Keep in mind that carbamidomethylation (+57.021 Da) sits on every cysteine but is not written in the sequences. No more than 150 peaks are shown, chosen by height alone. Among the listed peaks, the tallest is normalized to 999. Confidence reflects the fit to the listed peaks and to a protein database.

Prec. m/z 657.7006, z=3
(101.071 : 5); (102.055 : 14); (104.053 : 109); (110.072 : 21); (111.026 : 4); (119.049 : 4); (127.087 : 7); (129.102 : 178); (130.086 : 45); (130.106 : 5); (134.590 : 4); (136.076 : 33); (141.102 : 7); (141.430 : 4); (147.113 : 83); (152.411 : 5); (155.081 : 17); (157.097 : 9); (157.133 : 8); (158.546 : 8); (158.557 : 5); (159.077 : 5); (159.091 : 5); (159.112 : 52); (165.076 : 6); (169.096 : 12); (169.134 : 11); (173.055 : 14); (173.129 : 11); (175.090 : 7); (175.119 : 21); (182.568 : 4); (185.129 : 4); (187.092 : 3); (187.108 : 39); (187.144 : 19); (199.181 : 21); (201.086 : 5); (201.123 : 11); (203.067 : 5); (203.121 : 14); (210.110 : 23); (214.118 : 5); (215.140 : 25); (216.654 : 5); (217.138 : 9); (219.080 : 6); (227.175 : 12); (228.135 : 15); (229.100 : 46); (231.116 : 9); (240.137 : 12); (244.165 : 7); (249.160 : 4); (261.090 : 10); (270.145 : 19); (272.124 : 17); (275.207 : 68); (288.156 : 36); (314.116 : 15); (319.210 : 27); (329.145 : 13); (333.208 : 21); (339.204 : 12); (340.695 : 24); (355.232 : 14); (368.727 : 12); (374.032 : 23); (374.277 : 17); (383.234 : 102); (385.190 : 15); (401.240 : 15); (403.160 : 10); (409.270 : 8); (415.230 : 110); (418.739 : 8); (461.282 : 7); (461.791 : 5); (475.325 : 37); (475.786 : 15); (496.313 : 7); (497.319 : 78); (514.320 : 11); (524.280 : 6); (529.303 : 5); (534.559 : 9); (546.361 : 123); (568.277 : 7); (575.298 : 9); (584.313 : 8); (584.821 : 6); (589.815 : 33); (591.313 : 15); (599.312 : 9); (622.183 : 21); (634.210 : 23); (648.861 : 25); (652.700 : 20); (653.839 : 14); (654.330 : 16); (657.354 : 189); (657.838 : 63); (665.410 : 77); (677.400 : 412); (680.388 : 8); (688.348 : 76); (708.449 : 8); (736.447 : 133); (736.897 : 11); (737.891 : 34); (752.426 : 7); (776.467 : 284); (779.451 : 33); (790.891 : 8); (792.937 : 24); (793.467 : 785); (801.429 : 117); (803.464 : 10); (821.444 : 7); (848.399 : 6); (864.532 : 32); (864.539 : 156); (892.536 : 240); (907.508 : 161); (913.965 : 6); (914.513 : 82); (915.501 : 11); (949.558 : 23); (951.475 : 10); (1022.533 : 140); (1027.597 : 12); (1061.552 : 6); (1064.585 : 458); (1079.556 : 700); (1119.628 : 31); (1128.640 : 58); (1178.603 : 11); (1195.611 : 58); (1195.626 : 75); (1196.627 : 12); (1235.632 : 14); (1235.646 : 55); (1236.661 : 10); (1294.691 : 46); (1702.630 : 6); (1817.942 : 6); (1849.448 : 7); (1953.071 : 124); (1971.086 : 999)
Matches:
- LNRLPAAGVGDMVMATVKK, 99%
Precursor error: -0.3 ppm
Matched intensity: 73%
Source protein: Large ribosomal subunit protein uL14 (RPL23, P62829)
Protein positions: 49-67
Organism: Homo sapiens
Measured neutral mass: 1970.080 Da
Identified fragments: 104.053 immonium M | 129.102 y1-18 | 130.086 y1-17 | 130.106 y1-18 isotope | 141.102 PA-28 internal | 147.113 y1 | 157.097 GV internal | 169.096 PA internal | 173.055 GD internal | 173.129 TV-28 internal | 201.123 TV internal | 203.121 MV-28 internal | 214.118 GVG internal | 228.135 b2 | 231.116 MV internal | 240.137 PAA internal | 249.160 b4^2+ | 272.124 VGD internal | 275.207 y2 | 329.145 GVGD internal | 333.208 b6^2+ | 339.204 y6^2+ | 368.727 b7^2+ | 374.277 y3 | 475.325 y4 | 497.319 b4 | 524.280 b11-17^2+ | 546.361 y5 | 589.815 y11^2+ | 665.410 b6 | 677.400 y6 | 708.449 a7 | 736.447 b7 | 737.891 y15^2+ | 776.467 y7 | 793.467 b8 | 864.539 a9 | 892.536 b9 | 907.508 y8 | 949.558 b10 | 1022.533 y9 | 1061.552 y10-18 | 1064.585 b11 | 1079.556 y10 | 1178.603 b12-17 | 1195.626 b12 | 1196.627 b12 isotope | 1235.646 y12 | 1294.691 b13 | 1971.086 p

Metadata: Organism of origin: Homo sapiens. Conditions of this sample: strain: HCT116; material: cells; treatment: DSP crosslinking; extract: immunoprecipitation, on-bead tryptic digest. Proteolysis: trypsin. Spectra from Q Exactive Plus. The peak lists were processed by MaxQuant, which moves fragments of known charge to their 1+ m/z.